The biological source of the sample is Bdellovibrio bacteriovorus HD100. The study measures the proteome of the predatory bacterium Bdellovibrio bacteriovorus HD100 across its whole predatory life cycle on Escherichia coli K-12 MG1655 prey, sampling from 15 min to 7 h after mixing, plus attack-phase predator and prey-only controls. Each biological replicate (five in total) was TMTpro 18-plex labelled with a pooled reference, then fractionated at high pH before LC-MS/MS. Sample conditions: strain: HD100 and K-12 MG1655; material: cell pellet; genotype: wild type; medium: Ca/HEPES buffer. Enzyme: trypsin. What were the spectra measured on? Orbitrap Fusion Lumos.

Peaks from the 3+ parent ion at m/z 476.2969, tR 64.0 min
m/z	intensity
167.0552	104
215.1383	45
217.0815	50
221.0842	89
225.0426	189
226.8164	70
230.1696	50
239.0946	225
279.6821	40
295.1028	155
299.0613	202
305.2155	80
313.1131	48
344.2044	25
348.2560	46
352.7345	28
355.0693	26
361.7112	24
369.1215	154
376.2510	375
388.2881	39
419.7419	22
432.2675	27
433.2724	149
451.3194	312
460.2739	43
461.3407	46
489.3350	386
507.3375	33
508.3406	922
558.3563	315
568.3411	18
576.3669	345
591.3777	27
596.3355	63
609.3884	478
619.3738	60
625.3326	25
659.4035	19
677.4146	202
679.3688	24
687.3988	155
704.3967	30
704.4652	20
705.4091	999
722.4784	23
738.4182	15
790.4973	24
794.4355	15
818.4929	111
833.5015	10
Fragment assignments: {"y1 +K[TMTpro]": 451.3194, "y2 +G": 508.3406, "y3 +T": 609.3884, "y4 +L": 722.4784, "b1 +[TMTpro]-A": 376.2510, "b2 +I": 489.3350, "b3 +S": 576.3669, "b4 +E": 705.4091, "b5 +L": 818.4929, "y3-H2O": 591.3777, "y4-H2O": 704.4652, "y4-H2O++": 352.7345, "y5-H2O": 833.5015, "b3-H2O": 558.3563, "b4-H2O": 687.3988, "a1": 348.2560, "a2": 461.3407, "a4": 677.4146, "a5": 790.4973, "int. LT": 215.1383, "int. SE": 217.0815, "cleaved tag": 305.2155}
Assignment: [TMTpro]-AISELTGK[TMTpro]
Estimated probability: 99%
Modified residues: a TMTpro tag on the N-terminus and a TMTpro tag on K8; Mass error: +0.0 ppm; Matched intensity: 72%; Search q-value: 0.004; Taxon: Bdellovibrio bacteriovorus; Measured neutral mass: 1425.869 Da